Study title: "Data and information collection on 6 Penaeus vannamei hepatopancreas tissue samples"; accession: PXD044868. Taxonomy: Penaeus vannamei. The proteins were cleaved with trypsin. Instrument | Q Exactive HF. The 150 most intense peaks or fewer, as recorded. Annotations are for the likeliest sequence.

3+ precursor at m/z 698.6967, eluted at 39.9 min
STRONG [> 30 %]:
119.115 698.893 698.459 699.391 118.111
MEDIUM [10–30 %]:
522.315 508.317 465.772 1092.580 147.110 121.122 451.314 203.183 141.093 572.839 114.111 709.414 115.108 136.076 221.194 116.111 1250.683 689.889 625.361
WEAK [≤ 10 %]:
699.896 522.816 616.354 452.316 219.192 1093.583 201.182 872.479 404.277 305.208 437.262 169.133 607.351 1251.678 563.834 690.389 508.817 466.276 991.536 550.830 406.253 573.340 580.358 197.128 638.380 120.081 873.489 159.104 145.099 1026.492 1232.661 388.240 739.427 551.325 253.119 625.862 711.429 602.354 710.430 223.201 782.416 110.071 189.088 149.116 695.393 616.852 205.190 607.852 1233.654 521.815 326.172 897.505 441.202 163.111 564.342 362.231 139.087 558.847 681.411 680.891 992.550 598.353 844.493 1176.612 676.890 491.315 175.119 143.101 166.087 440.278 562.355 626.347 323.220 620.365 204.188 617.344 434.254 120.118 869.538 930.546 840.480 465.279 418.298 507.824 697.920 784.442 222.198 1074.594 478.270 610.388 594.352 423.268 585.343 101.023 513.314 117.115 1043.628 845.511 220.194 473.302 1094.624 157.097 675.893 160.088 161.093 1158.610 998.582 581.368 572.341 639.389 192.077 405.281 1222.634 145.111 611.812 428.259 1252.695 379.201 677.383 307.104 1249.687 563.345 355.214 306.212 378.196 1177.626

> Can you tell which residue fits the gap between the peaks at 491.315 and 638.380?
Observed difference: 147.065. Matching residue: phenylalanine (F). Residue mass: 147.068.

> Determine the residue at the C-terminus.
The residue is lysine (K).

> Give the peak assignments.
451.314: y_1 +K[+304.2054], 580.358: y_2 +E, 695.393: y_3 +D, 782.416: y_4 +S, 1026.492: y_6 +ED, 611.812: y_8^2+ +PV, 404.277: b_1 +[+304.2054]-V, 491.315: b_2 +S, 638.380: b_3 +F, 709.414: b_4 +A, 872.479: b_5 +Y, 562.355: y_2-18, 677.383: y_3-18, 473.302: b_2-18, 620.365: b_3-18, 610.388: a_3, 136.076: imm Y, 114.111: reporter, 115.108: reporter, 116.111: reporter, 117.115: reporter, 118.111: reporter, 119.115: reporter, 120.118: reporter, 121.122: reporter, 405.281: b_1 iso1, 452.316: y_1 iso1, 639.389: b_3 iso1, 873.489: b_5 iso1

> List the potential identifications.
[+304.2054]-VSFAYPVEDSDEK[+304.2054]
Estimated probability: 99%
Also possible: n/a

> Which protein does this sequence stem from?
Valine--tRNA ligase (C7M84_003401, A0A423TN50), residues 305 to 317.

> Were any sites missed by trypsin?
None were missed.